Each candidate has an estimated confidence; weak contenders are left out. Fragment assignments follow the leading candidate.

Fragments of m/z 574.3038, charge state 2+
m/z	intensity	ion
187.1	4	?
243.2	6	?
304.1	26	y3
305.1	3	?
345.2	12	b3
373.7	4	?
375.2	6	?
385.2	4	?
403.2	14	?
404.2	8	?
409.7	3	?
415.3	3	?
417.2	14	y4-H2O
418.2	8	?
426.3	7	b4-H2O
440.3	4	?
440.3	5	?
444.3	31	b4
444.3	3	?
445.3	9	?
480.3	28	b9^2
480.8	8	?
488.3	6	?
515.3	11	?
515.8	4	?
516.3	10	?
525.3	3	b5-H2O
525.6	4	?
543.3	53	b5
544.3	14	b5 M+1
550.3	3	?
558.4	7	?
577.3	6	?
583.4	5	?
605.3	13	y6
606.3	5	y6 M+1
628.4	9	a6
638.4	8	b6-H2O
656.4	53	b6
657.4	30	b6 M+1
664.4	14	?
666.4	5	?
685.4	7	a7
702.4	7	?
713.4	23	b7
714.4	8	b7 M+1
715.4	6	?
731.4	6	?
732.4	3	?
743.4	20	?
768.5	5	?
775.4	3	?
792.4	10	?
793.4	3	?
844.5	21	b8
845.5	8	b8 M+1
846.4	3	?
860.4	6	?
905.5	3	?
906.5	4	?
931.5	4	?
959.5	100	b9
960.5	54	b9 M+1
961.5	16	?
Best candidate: TDKVVIGMDVA (prob. 99%)
Elemental formula: C49H86N12O17S; Monoisotopic mass: 1146.5955 Da; Precursor mass error: -2.1 ppm; Bond coverage: 7 of 10; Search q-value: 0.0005; Precursor neutral mass: 1146.593 Da; Termini: one end was not made by the enzyme

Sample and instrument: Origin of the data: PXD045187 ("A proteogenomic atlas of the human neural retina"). Sample species: Homo sapiens. The sample: material: neural retina; clinical group: healthy (no visual impairment). For digestion, chymotrypsin was used. The instrument used was timsTOF Pro 2. Low-resolution MS/MS; allow 0.5 m/z on fragment masses.